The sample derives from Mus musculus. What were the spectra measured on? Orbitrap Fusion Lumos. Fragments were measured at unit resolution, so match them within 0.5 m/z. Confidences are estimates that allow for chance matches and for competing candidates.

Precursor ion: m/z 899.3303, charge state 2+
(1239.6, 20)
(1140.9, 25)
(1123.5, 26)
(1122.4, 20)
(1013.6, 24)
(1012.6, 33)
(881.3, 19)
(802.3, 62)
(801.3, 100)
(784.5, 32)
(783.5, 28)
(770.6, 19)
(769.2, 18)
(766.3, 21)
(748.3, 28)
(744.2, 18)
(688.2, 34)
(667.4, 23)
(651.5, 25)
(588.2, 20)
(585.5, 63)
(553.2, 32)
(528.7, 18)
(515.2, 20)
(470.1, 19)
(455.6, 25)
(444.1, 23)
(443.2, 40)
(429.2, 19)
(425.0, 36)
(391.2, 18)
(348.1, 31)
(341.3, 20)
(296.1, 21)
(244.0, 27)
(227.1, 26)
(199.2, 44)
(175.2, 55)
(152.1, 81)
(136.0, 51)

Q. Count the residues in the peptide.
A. Its length is 15 residues.

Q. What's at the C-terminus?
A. R (arginine).

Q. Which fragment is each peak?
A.
175.2 → y1+ +R
391.2 → y3+ +TD
585.5 → y5+ +GH
688.2 → b6+
769.2 → y7-H3PO4+
1012.6 → y9-H3PO4+
1239.6 → y11-H3PO4+
227.1 → b2-H2O+
443.2 → b4-H2O+
1013.6 → y9-H3PO4+ iso1

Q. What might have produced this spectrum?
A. EDSEVQNES(+79.97)DGHTDR, 0.99

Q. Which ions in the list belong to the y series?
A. y1, y3 and y5.

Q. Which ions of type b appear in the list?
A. b6.